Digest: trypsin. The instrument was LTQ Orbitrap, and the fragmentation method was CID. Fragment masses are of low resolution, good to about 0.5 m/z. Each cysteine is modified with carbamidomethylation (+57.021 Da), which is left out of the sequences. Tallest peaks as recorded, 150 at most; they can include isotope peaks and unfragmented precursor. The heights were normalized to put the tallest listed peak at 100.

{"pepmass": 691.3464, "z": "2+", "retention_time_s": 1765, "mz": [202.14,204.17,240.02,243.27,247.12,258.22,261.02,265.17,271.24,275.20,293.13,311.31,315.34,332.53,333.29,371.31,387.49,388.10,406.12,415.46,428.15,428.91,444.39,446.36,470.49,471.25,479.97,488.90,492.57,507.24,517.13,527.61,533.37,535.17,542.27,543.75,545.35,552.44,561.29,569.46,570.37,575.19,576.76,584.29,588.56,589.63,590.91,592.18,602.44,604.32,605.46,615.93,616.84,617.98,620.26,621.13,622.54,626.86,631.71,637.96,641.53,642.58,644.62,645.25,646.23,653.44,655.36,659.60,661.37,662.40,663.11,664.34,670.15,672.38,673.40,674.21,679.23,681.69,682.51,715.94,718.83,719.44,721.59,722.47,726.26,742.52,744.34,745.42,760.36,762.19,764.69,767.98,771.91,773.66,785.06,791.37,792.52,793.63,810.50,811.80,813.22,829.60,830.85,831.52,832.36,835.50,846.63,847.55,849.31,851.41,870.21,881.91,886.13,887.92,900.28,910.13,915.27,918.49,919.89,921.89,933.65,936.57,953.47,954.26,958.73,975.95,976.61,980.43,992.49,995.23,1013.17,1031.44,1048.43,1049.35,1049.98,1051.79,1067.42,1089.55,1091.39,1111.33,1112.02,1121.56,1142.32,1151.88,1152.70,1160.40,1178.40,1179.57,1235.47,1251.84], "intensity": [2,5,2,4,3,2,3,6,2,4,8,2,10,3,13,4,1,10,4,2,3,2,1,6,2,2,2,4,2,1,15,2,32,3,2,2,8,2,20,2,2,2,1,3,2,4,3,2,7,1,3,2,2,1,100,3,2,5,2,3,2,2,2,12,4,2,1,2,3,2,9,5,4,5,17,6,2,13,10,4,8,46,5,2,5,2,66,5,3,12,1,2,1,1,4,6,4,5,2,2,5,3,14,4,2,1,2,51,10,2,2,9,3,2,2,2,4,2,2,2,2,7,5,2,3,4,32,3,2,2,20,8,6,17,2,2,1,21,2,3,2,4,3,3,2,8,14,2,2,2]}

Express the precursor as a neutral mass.
First m/z − 1.00728, then × 2: 1380.678 Da.

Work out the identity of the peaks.
y(2) at 204.17 | y(3) at 333.29 | y(4) at 446.36 | y(5) at 533.37 | y(6) at 620.26 | y(7) at 719.44 | y(8) at 847.55 | y(9) at 976.61 | y(10) at 1089.55 | y(10)^2 at 545.35 | b(2) at 293.13 | b(3) at 406.12 | b(4) at 535.17 | b(5) at 663.11 | b(6) at 762.19 | b(7) at 849.31 | b(9) at 1049.35 | b(10) at 1178.40 | b(2)-H2O at 275.20 | b(3)-H2O at 388.10 | b(4)-H2O at 517.13 | b(5)-H2O at 645.25 | b(6)-H2O at 744.34 | b(9)-H2O at 1031.44 | y(6)+i at 621.13 | b(10)+i at 1179.57

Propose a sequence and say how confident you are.
EYLEQVSSLEGK (prob. 0.99)

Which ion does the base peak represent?
At m/z 620.26 the ion is y(6), which denotes the last 6 residues (SSLEGK), charge 1+.